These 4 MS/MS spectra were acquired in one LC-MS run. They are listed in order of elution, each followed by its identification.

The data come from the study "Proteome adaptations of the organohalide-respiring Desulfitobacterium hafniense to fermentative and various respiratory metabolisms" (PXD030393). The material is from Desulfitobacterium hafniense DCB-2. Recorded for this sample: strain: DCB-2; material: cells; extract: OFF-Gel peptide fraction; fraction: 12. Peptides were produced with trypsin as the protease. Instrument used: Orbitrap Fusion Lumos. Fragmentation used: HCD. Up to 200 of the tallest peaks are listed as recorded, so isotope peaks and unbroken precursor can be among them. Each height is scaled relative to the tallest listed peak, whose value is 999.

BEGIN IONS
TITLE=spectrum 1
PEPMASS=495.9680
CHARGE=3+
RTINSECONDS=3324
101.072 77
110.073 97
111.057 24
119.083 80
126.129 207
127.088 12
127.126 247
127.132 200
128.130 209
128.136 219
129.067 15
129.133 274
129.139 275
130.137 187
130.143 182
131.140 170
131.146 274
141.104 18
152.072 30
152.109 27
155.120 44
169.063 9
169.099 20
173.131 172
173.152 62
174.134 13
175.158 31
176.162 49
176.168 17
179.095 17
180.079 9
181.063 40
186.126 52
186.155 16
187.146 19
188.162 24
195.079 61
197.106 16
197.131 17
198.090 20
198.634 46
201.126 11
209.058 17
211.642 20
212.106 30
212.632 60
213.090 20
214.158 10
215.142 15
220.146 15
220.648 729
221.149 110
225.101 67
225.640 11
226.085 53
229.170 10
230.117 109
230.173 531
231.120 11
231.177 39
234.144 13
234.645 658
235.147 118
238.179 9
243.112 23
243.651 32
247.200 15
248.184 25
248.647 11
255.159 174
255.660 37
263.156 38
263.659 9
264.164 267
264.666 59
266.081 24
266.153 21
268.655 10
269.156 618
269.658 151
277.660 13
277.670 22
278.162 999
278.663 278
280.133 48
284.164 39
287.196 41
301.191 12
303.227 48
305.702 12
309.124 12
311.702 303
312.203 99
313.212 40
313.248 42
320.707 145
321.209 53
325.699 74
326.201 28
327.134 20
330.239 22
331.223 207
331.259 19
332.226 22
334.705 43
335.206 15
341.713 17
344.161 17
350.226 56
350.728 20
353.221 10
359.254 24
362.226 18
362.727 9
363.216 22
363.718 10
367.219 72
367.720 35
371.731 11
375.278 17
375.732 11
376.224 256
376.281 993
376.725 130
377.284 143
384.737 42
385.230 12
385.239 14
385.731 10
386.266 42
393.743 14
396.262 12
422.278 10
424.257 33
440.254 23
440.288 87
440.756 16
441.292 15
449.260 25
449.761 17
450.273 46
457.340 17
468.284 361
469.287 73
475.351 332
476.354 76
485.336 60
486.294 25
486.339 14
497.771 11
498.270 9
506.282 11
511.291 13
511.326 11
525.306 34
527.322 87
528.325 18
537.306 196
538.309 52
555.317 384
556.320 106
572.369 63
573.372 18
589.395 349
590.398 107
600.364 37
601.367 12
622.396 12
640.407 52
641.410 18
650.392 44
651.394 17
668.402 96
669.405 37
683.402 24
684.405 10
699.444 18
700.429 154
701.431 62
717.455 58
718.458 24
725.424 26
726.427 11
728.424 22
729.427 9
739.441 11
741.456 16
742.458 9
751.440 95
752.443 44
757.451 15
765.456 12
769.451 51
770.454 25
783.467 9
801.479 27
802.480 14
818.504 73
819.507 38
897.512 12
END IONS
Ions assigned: 376.28 y1 +K[+229.1629], 475.35 y2 +V, 238.18 y2(2+), 589.40 y3 +N, 717.46 y4 +Q, 818.50 y5 +T, 331.22 b1 +[+229.1629]-T, 468.28 b2 +H, 234.65 b2(2+), 555.32 b3 +S, 278.16 b3(2+), 668.40 b4 +L, 334.71 b4(2+), 769.45 b5 +T, 385.23 b5(2+), 897.51 b6 +Q, 449.26 b6(2+), 506.28 b7(2+) +N, 359.25 y1-NH3, 457.34 y2-H2O, 572.37 y3-NH3, 699.44 y4-H2O, 700.43 y4-NH3, 801.48 y5-NH3, 450.27 b2-H2O, 225.64 b2-H2O(2+), 537.31 b3-H2O, 269.16 b3-H2O(2+), 650.39 b4-H2O, 325.70 b4-H2O(2+), 751.44 b5-H2O, 376.22 b5-H2O(2+), 440.25 b6-H2O(2+), 497.77 b7-NH3(2+), 303.23 a1, 440.29 a2, 527.32 a3, 640.41 a4, 741.46 a5, 173.13 internal-SL-CO, 187.15 internal-LT-CO, 197.11 internal-HS-CO, 197.13 internal-LT-H2O, 201.13 internal-SL, 212.11 internal-TQ-H2O, 215.14 internal-LT, 225.10 internal-HS, 230.12 internal-TQ, 243.11 internal-QN, 344.16 internal-TQN, 101.07 Imm-Q, 110.07 Imm-H, 230.17 cleaved tag, 126.13 reporter ion, 127.13 reporter ion, 127.13 reporter ion, 128.13 reporter ion, 128.14 reporter ion, 129.13 reporter ion, 129.14 reporter ion, 130.14 reporter ion, 130.14 reporter ion, 131.14 reporter ion, 131.15 reporter ion, 174.13 internal-SL-CO iso1, 231.12 internal-TQ iso1, 231.18 cleaved tag iso1, 235.15 b2(2+) iso1, 269.66 b3-H2O(2+) iso1, 278.66 b3(2+) iso1, 326.20 b4-H2O(2+) iso1, 332.23 b1 iso1, 335.21 b4(2+) iso1, 376.73 b5-H2O(2+) iso1, 377.28 y1 iso1, 385.73 b5(2+) iso1, 440.76 b6-H2O(2+) iso1, 441.29 a2 iso1, 449.76 b6(2+) iso1, 469.29 b2 iso1, 476.35 y2 iso1, 498.27 b7-NH3(2+) iso1, 528.33 a3 iso1, 538.31 b3-H2O iso1, 556.32 b3 iso1, 573.37 y3-NH3 iso1, 590.40 y3 iso1, 641.41 a4 iso1, 651.39 b4-H2O iso1, 669.41 b4 iso1, 701.43 y4-NH3 iso1, 718.46 y4 iso1, 742.46 a5 iso1, 752.44 b5-H2O iso1, 770.45 b5 iso1, 802.48 y5-NH3 iso1, 819.51 y5 iso1
Sequences that fit:
  [+229.1629]-THSLTQNVK[+229.1629]: 99%
Calculated mass: 1484.8717 Da
Intensity explained: 74%
Cleavages seen: 8 of 8
Source protein: RNAP delta factor (Dhaf_4845, B8FZ88)

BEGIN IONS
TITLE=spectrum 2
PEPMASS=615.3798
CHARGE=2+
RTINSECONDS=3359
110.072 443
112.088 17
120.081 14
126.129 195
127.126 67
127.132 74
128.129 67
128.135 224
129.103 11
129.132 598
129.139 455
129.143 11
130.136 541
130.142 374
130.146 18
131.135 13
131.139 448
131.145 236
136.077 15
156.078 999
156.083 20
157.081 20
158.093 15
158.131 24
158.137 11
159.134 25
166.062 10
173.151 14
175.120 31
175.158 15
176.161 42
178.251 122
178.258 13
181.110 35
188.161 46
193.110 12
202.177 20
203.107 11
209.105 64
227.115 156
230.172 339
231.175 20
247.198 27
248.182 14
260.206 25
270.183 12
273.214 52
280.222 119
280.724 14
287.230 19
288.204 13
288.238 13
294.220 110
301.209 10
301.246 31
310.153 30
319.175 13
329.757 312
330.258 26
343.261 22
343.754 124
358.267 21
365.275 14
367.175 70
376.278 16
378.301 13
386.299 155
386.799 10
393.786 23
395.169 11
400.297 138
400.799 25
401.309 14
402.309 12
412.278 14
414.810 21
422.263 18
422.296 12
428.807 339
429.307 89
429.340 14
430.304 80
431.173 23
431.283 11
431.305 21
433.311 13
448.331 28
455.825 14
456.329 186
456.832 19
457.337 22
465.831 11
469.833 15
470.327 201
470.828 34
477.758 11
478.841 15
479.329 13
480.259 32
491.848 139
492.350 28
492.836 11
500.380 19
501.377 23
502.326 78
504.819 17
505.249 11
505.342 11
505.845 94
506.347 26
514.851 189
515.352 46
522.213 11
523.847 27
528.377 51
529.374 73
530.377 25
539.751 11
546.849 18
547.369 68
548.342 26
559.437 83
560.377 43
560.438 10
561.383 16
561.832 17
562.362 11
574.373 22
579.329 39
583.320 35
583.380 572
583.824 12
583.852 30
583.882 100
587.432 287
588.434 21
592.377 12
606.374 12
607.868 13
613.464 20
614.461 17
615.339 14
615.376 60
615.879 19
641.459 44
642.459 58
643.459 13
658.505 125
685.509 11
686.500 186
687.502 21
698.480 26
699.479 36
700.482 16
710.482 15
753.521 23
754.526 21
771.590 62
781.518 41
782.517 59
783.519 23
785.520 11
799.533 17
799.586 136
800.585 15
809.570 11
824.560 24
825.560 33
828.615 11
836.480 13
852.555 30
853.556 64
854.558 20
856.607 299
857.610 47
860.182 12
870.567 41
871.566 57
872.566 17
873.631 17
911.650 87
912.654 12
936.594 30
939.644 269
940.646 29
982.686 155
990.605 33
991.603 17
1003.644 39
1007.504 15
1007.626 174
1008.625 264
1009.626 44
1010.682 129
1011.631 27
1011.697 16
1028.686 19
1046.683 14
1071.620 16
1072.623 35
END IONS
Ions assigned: 156.08 y1 +H, 227.12 y2 +A, 431.17 y4 +GM[+15.9949], 587.43 b1 +[+229.1629]-K[+229.1629], 686.50 b2 +V, 799.59 b3 +L, 856.61 b4 +G, 428.81 b4(2+), 1003.64 b5 +M[+15.9949], 502.33 b5(2+), 209.11 y2-H2O, 310.15 y3-CH4SO, 367.18 y4-CH4SO, 480.26 y5-CH4SO, 579.33 y6-CH4SO, 939.64 b5-CH4SO, 1010.68 b6-CH4SO, 559.44 a1, 658.51 a2, 771.59 a3, 828.62 a4, 583.38 precursor-CH4SO(2+), 606.37 precursor-H2O(2+), 615.38 precursor(2+), 270.18 internal-VLG, 110.07 Imm-H, 230.17 cleaved tag, 126.13 reporter ion, 127.13 reporter ion, 127.13 reporter ion, 128.13 reporter ion, 128.14 reporter ion, 129.13 reporter ion, 129.14 reporter ion, 129.14 reporter ion, 130.14 reporter ion, 130.14 reporter ion, 130.15 reporter ion, 131.14 reporter ion, 131.14 reporter ion, 131.15 reporter ion, 157.08 y1 iso1, 231.18 cleaved tag iso1, 429.31 b4(2+) iso1, 560.44 a1 iso1, 583.88 precursor-CH4SO(2+) iso1, 588.43 b1 iso1, 615.88 precursor(2+) iso1, 687.50 b2 iso1, 800.59 b3 iso1, 857.61 b4 iso1, 940.65 b5-CH4SO iso1
Sequences that fit:
  [+229.1629]-K[+229.1629]VLGM[+15.9949]AH: 99%
Calculated mass: 1228.7368 Da
Intensity explained: 61%
Cleavages seen: 6 of 6
Source protein: Phosphoribosylformylglycinamidine cyclo-ligase (purM, B8FP03)

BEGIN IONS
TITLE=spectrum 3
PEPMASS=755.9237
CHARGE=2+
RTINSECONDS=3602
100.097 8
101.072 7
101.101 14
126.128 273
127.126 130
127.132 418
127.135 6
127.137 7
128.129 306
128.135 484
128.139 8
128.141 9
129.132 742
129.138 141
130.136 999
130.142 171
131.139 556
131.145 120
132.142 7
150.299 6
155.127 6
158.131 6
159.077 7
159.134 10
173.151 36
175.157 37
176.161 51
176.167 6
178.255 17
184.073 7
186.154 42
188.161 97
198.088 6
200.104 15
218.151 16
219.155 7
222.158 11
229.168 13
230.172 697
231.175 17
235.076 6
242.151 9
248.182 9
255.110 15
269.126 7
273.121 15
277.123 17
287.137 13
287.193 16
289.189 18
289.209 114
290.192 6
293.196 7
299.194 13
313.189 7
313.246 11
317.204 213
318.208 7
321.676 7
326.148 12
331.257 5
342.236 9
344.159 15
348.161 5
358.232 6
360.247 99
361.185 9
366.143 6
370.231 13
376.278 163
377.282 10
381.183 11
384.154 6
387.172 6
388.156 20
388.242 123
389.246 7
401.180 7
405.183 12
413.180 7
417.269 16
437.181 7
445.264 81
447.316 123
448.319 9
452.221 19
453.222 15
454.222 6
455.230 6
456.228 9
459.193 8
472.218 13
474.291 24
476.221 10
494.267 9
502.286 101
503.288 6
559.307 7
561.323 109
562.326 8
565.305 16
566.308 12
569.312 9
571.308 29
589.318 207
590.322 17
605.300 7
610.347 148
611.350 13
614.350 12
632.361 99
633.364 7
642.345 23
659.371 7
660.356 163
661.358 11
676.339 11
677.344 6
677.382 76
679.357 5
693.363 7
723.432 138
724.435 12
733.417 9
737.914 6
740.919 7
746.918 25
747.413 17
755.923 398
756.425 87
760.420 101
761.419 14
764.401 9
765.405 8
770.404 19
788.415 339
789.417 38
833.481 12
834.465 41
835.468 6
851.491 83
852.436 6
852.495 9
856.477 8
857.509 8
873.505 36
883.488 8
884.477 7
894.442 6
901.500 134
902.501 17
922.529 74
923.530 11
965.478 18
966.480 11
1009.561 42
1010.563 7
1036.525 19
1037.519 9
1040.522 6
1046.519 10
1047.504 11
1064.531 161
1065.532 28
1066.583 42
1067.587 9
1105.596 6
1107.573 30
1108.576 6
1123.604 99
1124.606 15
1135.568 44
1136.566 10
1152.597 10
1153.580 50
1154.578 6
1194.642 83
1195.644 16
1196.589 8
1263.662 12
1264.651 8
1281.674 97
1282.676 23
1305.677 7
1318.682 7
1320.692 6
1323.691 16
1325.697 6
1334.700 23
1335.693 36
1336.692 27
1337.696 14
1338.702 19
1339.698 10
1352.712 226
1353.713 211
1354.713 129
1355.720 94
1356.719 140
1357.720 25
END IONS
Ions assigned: 376.28 y1 +K[+229.1629], 447.32 y2 +A, 610.35 y3 +M[+31.9898], 723.43 y4 +L, 851.49 y5 +Q, 922.53 y6 +A, 1009.56 y7 +S, 1066.58 y8 +G, 1123.60 y9 +G, 1194.64 y10 +A, 317.20 b1 +[+229.1629]-S, 388.24 b2 +A, 445.26 b3 +G, 502.29 b4 +G, 589.32 b5 +S, 660.36 b6 +A, 788.42 b7 +Q, 901.50 b8 +L, 1064.53 b9 +M[+31.9898], 1135.57 b10 +A, 834.47 y5-NH3, 1105.60 y9-H2O, 370.23 b2-H2O, 571.31 b5-H2O, 642.35 b6-H2O, 770.40 b7-H2O, 883.49 b8-H2O, 884.48 b8-NH3, 1046.52 b9-H2O, 1047.50 b9-NH3, 289.21 a1, 360.25 a2, 417.27 a3, 474.29 a4, 561.32 a5, 632.36 a6, 760.42 a7, 873.51 a8, 1107.57 a10, 746.92 precursor-H2O(2+), 755.92 precursor(2+), 159.08 internal-SA, 200.10 internal-AQ, 235.08 internal-M[+31.9898]A, 242.15 internal-QL, 269.13 internal-SAQ-H2O, 273.12 internal-AGGS, 277.12 internal-LM[+31.9898], 287.14 internal-SAQ, 313.19 internal-AQL, 344.16 internal-GSAQ, 348.16 internal-LM[+31.9898]A, 405.18 internal-QLM[+31.9898], 476.22 internal-AQLM[+31.9898], 101.07 Imm-Q, 230.17 cleaved tag, 126.13 reporter ion, 127.13 reporter ion, 127.13 reporter ion, 127.14 reporter ion, 127.14 reporter ion, 128.13 reporter ion, 128.14 reporter ion, 128.14 reporter ion, 128.14 reporter ion, 129.13 reporter ion, 129.14 reporter ion, 130.14 reporter ion, 130.14 reporter ion, 131.14 reporter ion, 131.15 reporter ion, 132.14 reporter ion iso1, 231.18 cleaved tag iso1, 318.21 b1 iso1, 377.28 y1 iso1, 389.25 b2 iso1, 448.32 y2 iso1, 503.29 b4 iso1, 562.33 a5 iso1, 590.32 b5 iso1, 611.35 y3 iso1, 633.36 a6 iso1, 661.36 b6 iso1, 724.44 y4 iso1, 747.41 precursor-H2O(2+) iso1, 756.43 precursor(2+) iso1, 761.42 a7 iso1, 789.42 b7 iso1, 835.47 y5-NH3 iso1, 852.50 y5 iso1, 902.50 b8 iso1, 923.53 y6 iso1, 1010.56 y7 iso1, 1065.53 b9 iso1, 1067.59 y8 iso1, 1108.58 a10 iso1, 1124.61 y9 iso1, 1136.57 b10 iso1, 1195.64 y10 iso1
Sequences that fit:
  [+229.1629]-SAGGSAQLM[+31.9898]AK[+229.1629]: 90%
Calculated mass: 1509.8227 Da
Intensity explained: 81%
Cleavages seen: 10 of 10
Source protein: Large ribosomal subunit protein uL2 (rplB, B8G1W9)

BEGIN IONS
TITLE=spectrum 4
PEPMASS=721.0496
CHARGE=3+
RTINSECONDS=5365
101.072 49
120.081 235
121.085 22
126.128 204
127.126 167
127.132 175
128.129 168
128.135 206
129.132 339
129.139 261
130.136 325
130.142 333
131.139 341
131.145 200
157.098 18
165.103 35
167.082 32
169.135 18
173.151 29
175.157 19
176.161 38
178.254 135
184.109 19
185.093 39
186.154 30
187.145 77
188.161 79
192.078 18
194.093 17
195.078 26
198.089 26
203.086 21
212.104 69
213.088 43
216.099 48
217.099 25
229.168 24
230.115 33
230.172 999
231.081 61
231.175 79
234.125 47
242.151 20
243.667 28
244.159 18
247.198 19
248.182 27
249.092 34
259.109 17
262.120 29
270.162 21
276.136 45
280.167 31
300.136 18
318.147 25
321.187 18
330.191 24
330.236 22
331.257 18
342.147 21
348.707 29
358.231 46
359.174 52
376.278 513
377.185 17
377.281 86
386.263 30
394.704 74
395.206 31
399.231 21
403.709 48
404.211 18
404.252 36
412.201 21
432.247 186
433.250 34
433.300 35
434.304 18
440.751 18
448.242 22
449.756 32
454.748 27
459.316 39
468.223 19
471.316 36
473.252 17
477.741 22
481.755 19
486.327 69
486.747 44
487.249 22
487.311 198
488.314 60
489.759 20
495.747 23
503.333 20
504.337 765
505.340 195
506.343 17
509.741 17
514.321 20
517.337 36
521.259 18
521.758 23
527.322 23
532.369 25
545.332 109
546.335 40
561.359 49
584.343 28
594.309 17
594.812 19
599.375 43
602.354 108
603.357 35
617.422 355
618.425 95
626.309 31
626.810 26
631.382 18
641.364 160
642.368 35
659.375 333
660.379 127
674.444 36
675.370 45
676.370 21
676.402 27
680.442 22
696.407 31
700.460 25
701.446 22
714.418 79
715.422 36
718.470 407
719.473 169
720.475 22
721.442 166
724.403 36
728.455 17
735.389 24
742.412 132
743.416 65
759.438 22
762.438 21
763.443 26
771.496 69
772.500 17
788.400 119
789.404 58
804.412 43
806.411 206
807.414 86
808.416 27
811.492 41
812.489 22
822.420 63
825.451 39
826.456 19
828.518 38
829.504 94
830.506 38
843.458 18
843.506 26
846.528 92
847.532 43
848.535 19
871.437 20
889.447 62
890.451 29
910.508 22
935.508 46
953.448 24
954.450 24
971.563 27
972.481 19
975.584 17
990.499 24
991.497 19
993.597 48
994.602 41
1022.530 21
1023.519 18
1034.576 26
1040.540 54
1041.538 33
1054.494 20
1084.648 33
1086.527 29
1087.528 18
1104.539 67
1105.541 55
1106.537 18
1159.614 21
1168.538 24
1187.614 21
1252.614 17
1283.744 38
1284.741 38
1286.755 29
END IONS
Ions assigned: 376.28 y1 +K[+229.1629], 504.34 y2 +Q, 617.42 y3 +I, 718.47 y4 +T, 846.53 y5 +Q, 993.60 y6 +F, 448.24 b1 +[+229.1629]-W[+31.9898], 675.37 b4 +LGG, 806.41 b5 +M, 953.45 b6 +M[+15.9949], 1054.49 b7 +T, 1168.54 b8 +N, 486.33 y2-H2O, 487.31 y2-NH3, 244.16 y2-NH3(2+), 700.46 y4-H2O, 701.45 y4-NH3, 828.52 y5-H2O, 829.50 y5-NH3, 975.58 y6-H2O, 788.40 b5-H2O, 889.45 b6-CH4SO, 990.50 b7-CH4SO, 1104.54 b8-CH4SO, 359.17 internal-LGGM, 377.19 internal-FQT, 101.07 Imm-Q, 120.08 Imm-F, 230.17 cleaved tag, 126.13 reporter ion, 127.13 reporter ion, 127.13 reporter ion, 128.13 reporter ion, 128.14 reporter ion, 129.13 reporter ion, 129.14 reporter ion, 130.14 reporter ion, 130.14 reporter ion, 131.14 reporter ion, 131.15 reporter ion, 121.09 Imm-F iso1, 231.18 cleaved tag iso1, 377.28 y1 iso1, 488.31 y2-NH3 iso1, 505.34 y2 iso1, 506.34 y2 iso2, 618.43 y3 iso1, 676.37 b4 iso1, 719.47 y4 iso1, 720.48 y4 iso2, 789.40 b5-H2O iso1, 807.41 b5 iso1, 808.42 b5 iso2, 830.51 y5-NH3 iso1, 847.53 y5 iso1, 848.54 y5 iso2, 890.45 b6-CH4SO iso1, 954.45 b6 iso1, 991.50 b7-CH4SO iso1, 994.60 y6 iso1, 1105.54 b8-CH4SO iso1, 1106.54 b8-CH4SO iso2
Sequences that fit:
  [+229.1629]-W[+31.9898]LGGMM[+15.9949]TNFQTIQK[+229.1629]: 85%
Calculated mass: 2160.1113 Da
Intensity explained: 61%
Cleavages seen: 11 of 13
Source protein: Small ribosomal subunit protein uS2 (rpsB, B8FRG5)